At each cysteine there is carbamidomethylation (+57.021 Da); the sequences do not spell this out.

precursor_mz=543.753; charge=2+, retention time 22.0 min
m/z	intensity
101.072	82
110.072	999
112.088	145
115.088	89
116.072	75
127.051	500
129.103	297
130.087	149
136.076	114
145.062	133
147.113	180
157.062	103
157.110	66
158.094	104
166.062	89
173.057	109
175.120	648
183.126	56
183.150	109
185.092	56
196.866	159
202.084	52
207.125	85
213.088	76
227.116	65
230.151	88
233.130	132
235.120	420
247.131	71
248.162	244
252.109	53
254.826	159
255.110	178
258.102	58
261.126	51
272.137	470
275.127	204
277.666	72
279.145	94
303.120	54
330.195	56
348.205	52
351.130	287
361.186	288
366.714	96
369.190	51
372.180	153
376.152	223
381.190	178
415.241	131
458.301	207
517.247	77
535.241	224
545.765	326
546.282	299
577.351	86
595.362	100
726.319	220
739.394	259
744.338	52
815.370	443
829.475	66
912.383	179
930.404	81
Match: RDPQNDADR
Match probability: 98%
PTMs: none
Chemical formula: C41H67N17O18
Monoisotopic mass: 1085.4850 Da
Explained intensity: 29%
Bonds covered: 5 of 8
Source protein: Cytochrome b-c1 complex subunit Rieske, mitochondrial (RIP1, A0A1D8PJX3)
Residues: 135-143
Protein's organism: Candida albicans
Peptide ends: one end was not made by the enzyme
Stretches of unproven order: Q4-D6, A7-D8
Assignments:
* 101.072 = Q immonium
* 112.088 = R-NH3 immonium
* 157.110 = y1-H2O
* 158.094 = y1-NH3
* 175.120 = y1
* 255.110 = b2-NH3
* 272.137 = b2
* 361.186 = y3
* 369.190 = b3
* 535.241 = precursor-NH3²⁺
* 726.319 = b6
* 815.370 = y7
* 912.383 = b8
* 930.404 = y8

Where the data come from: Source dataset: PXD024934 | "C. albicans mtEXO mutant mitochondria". The sample was prepared from Candida albicans. Sample conditions: material: isolated mitochondria; extract: FASP trypsin digest. Digestion enzyme: trypsin. Instrument: LTQ Orbitrap Elite; fragmentation: HCD.